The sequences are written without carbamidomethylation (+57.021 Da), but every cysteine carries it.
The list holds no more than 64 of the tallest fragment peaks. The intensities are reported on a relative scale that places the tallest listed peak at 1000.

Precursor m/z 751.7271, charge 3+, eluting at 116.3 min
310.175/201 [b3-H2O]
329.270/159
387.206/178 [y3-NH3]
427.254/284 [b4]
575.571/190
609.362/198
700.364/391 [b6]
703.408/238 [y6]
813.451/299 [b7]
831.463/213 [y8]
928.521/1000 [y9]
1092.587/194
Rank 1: [+42.0106]-ATLVCLISDFYPGAVTVAWK - low, 40%
Measured neutral mass: 2252.159 Da

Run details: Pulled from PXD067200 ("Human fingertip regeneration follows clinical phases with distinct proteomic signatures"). The sample derives from Homo sapiens. Conditions of this sample: material: wound fluid; clinical group: fingertip amputation wound; treatment: silicone finger cap. The sample was digested using trypsin. Instrument: Q Exactive HF.